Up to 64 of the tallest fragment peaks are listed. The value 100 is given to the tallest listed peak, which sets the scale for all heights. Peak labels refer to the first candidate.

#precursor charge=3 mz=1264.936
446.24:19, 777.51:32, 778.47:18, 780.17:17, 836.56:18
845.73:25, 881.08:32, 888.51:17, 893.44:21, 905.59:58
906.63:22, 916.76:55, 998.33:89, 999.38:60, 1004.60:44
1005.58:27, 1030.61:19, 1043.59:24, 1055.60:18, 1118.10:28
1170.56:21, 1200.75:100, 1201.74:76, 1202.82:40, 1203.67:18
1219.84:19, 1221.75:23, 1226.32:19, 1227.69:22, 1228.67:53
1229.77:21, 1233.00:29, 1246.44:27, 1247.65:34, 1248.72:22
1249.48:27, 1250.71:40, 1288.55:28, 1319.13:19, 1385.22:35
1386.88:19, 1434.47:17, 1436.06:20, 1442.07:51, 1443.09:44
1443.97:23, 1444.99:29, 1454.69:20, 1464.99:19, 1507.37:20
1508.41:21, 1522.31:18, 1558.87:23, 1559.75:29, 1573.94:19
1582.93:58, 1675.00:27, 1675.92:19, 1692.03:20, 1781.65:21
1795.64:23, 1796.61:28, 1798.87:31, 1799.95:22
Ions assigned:
m/z 446.24: y4
m/z 777.51: y7
m/z 905.59: y8
m/z 1004.60: y9
m/z 1200.75: y11
m/z 1558.87: y14
m/z 780.17: y14++
m/z 845.73: y15++
m/z 881.08: y16++
m/z 916.76: y17++
m/z 998.33: y18++
m/z 1170.56: y22++
m/z 1227.69: y23++
m/z 1442.07: y27++
m/z 1507.37: y28++
m/z 1454.69: b13
m/z 1798.87: b17
m/z 1233.00: b23++
m/z 1444.99: b27++
m/z 1795.64: b33++
m/z 888.51: y8-NH3
m/z 893.44: b8-H2O
m/z 1043.59: b20-H2O++
m/z 778.47: y7 13C
m/z 906.63: y8 13C
m/z 1005.58: y9 13C
m/z 1201.74: y11 13C
m/z 1799.95: b17 13C
Likeliest peptide: TFDTSDLMNNSLDSGSIYAAMDDQPVVQFAINQGK (probable, 90%)
Elemental formula: C162H250N42O59S2 | Bonds covered: 16 of 34 | Measured neutral mass: 3791.786 Da

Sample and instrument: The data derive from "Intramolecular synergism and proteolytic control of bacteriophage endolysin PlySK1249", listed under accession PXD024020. Species listed for the study: Streptococcus agalactiae FSL S3-026 and Streptococcus dysgalactiae subsp. equisimilis SK1249. Proteins were cut into peptides with trypsin. MS2 resolution: low (0.5 m/z tolerance).